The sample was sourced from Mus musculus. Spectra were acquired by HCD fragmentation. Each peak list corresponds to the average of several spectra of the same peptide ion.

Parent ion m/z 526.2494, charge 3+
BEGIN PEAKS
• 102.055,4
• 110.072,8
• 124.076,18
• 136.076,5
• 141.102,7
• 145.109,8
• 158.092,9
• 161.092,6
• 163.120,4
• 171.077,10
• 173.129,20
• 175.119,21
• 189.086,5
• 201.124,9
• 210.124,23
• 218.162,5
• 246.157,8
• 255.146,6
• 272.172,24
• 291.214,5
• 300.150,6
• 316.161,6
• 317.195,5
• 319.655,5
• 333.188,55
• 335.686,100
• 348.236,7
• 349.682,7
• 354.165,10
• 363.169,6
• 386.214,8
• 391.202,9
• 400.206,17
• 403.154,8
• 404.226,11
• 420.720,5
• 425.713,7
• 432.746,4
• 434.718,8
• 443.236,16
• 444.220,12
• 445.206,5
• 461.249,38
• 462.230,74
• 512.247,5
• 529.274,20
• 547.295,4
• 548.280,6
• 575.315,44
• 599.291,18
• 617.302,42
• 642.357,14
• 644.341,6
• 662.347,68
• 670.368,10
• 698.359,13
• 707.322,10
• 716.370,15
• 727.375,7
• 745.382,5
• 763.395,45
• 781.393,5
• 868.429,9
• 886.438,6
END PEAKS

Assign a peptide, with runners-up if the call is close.
(itraq4)-TASGSS(ph)VTSLEGTR [95%]; or (itraq4)-TASGS(ph)SVTSLEGTR [5%]

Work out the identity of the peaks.
ion	m/z
Imm-E	102.055
whole tag	145.109
y1-NH3	158.092
internal-TS-CO	161.092
internal-TS-H2O	171.077
internal-VT-CO	173.129
y1	175.119
internal-TS	189.086
internal-VT	201.124
a1	218.162
b1	246.157
y3-NH3	316.161
b2	317.195
y3	333.188
b3-H2O	386.214
b3	404.226
b4-H2O	443.236
y4-H2O	444.220
y4-NH3	445.206
b4	461.249
y4	462.230
b5	548.280
y5	575.315
b6-H3PO4	617.302
y6-H2O	644.341
y6	662.347
b7-H3PO4	716.370
y7-H2O	745.382
y7	763.395

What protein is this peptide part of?
Protein NDRG1 (Ndrg1, Q62433), residues 328 to 341.

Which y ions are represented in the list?
y1, y3, y4, y5, y6 and y7.